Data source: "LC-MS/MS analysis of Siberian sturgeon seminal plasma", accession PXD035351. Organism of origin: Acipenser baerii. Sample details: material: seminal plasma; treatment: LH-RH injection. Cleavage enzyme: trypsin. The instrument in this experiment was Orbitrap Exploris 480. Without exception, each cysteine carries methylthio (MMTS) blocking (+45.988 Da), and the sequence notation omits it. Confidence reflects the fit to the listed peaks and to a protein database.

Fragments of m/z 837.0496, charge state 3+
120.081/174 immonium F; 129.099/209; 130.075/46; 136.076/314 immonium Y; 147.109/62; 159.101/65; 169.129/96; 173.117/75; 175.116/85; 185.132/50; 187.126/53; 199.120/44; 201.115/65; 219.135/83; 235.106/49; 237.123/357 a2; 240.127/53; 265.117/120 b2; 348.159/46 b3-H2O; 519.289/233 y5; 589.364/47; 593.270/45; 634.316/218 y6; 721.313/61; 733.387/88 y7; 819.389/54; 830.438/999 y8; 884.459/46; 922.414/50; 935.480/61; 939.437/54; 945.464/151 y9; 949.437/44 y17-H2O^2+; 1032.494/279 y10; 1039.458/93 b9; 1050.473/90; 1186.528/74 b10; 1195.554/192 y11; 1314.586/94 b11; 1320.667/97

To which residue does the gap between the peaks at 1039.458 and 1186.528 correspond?
They sit 147.070 apart, and that matches phenylalanine (F) (residue mass 147.068).

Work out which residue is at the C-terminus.
Arginine (R).

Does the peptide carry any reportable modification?
None to report.

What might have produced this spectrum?
TYTVEKSDDFQYSDPVDGSISR, 0.99

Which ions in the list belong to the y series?
y5, y6, y7, y8, y9, y10 and y11.